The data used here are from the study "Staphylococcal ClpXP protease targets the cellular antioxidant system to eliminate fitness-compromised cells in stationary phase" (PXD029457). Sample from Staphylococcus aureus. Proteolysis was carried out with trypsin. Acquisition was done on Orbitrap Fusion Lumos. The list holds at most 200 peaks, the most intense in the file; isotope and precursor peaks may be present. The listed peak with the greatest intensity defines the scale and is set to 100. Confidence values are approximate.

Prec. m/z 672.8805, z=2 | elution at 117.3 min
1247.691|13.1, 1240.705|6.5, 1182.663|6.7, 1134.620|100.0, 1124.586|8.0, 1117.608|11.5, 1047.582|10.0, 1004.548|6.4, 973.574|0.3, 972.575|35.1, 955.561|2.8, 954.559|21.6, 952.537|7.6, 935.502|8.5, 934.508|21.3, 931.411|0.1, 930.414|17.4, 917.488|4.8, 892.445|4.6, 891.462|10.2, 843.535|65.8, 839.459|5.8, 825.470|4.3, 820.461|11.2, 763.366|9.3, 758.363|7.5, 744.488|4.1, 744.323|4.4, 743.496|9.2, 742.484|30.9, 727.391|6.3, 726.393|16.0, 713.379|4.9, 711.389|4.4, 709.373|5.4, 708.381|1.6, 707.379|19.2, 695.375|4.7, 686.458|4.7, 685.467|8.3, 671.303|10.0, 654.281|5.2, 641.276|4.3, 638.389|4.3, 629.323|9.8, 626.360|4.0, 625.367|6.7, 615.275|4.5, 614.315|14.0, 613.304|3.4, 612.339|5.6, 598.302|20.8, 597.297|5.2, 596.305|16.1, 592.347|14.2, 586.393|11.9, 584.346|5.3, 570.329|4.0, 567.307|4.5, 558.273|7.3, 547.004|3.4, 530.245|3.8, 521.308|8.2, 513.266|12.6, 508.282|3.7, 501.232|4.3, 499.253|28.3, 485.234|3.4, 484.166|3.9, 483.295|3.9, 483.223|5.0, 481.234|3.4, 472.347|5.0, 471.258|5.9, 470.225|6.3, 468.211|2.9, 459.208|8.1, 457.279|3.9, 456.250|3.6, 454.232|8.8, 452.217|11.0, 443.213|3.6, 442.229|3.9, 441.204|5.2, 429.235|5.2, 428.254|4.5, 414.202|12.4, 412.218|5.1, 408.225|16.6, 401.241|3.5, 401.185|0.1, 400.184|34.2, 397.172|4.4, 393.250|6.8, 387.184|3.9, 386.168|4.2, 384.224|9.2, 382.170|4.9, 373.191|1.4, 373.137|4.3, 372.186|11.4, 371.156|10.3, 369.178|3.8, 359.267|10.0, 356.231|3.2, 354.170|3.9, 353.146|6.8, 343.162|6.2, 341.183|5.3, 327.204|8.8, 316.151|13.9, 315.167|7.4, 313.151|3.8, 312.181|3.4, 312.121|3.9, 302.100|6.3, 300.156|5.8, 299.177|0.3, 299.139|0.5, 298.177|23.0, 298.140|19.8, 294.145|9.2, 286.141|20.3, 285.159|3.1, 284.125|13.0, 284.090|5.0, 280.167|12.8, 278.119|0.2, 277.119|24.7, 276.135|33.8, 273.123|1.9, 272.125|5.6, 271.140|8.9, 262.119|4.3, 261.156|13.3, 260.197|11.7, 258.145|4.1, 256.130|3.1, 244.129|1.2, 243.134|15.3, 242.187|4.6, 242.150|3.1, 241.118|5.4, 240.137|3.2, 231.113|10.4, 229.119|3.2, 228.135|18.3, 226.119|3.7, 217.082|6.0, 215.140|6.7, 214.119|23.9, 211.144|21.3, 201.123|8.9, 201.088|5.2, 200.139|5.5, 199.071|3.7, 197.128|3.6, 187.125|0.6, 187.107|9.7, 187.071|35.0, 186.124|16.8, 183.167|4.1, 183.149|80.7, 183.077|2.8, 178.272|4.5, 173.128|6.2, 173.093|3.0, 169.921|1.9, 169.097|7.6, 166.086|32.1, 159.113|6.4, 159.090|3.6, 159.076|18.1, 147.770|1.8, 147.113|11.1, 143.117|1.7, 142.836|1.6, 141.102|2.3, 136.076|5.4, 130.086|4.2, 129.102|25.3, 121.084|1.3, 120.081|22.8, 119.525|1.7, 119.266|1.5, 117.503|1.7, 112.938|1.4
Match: PISINIDALFNK (almost certain, 99%)
Modified residues: none | Chemical formula: C62H101N15O18 | Monoisotopic mass: 1343.7449 Da | Matched intensity: 29% | Bonds covered: 11 of 11 | Stretches of unproven order: none
Fragment assignments: 147.11 -> y_1, 261.16 -> y_2, 408.23 -> y_3, 521.31 -> y_4, 592.35 -> y_5, 707.38 -> y_6, 820.46 -> y_7, 934.51 -> y_8, 1047.58 -> y_9, 1134.62 -> y_10, 1247.69 -> y_11, 211.14 -> b_2, 298.18 -> b_3, 638.39 -> b_6, 129.10 -> y_1-H2O, 130.09 -> y_1-NH3, 244.13 -> y_2-NH3, 917.49 -> y_8-NH3, 1117.61 -> y_10-NH3, 280.17 -> b_3-H2O, 393.25 -> b_4-H2O, 508.28 -> b_5-NH3, 183.15 -> a_2, 300.16 -> int IDA, 315.17 -> int SIN, 343.16 -> int NID, 414.20 -> int NIDA, 428.25 -> int ISIN, 456.25 -> int INID, 120.08 -> immonium F, 121.08 -> immonium F 13C, 299.18 -> b_3 13C, 708.38 -> y_6 13C